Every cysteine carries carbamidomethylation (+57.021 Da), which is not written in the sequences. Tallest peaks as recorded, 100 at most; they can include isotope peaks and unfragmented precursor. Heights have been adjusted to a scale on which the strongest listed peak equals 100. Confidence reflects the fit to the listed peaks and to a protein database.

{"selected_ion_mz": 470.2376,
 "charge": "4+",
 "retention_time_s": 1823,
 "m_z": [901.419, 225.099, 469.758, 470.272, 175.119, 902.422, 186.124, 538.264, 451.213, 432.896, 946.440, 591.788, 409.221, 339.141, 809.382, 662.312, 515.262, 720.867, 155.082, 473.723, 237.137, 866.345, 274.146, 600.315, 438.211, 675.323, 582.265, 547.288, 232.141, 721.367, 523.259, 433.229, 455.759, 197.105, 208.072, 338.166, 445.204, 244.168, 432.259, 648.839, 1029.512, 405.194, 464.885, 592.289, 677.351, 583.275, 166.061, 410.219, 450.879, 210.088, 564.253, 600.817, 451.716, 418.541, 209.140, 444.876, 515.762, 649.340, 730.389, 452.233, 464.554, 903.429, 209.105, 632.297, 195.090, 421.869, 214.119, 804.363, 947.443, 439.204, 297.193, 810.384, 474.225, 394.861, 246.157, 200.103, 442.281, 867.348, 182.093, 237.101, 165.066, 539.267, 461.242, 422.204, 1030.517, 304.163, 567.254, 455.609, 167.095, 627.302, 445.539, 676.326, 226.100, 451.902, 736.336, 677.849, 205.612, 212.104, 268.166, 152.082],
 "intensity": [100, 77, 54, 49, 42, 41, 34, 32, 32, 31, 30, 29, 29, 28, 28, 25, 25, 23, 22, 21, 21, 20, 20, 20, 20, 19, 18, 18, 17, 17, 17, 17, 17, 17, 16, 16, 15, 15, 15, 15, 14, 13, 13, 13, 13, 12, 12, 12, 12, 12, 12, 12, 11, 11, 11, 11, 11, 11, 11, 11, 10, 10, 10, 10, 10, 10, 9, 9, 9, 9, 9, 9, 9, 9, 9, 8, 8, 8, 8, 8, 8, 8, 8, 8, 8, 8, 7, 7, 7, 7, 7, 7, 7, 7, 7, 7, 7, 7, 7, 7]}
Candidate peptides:
- SHNVSGPGIKPEHEYAR 0.99
Elemental formula: C81H124N26O26; Monoisotopic mass: 1876.9180 Da; Precursor neutral mass: 1876.921 Da; Order taken from the database: S1-H2
Annotation: 901.419 [y7], 225.099 [b2], 175.119 [y1], 902.422 [y7 13C], 186.124 [internal NV-CO], 538.264 [y4], 451.213 [y7(2+)], 432.896 [y11(3+)], 409.221 [y3], 339.141 [b3], 515.262 [y8(2+)], 720.867 [y13(2+)], 155.082 [internal GP], 600.315 [y10(2+)], 438.211 [b4], 675.323 [y5], 582.265 [b6], 721.367 [y13(2+) 13C], 433.229 [y11(3+) 13C], 197.105 [a2], 338.166 [y5(2+)], 648.839 [y11(2+)], 1029.512 [y8], 677.351 [y12(2+)], 410.219 [a4], 564.253 [b6-H2O], 600.817 [y10(2+) 13C], 451.716 [y7(2+) 13C], 515.762 [y8(2+) 13C], 649.340 [y11(2+) 13C], 452.233 [y12(3+) 13C], 903.429 [y7 13C2], 214.119 [internal NV], 804.363 [y6], 246.157 [y2], 539.267 [y4 13C], 1030.517 [y8 13C], 676.326 [y5 13C], 226.100 [b2 13C], 451.902 [y12(3+)], 736.336 [b8], 677.849 [y12(2+) 13C], 212.104 [internal GPG], 268.166 [internal PGI]

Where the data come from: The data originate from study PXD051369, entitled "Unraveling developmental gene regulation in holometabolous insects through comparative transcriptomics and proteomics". The sample was obtained from Bombyx mori. Sample details: material: whole animal; time: pupa, day 3 post-pupation; stage: pupa. Proteolysis was carried out with trypsin. Recorded with HCD fragmentation (instrument: Orbitrap Exploris 480).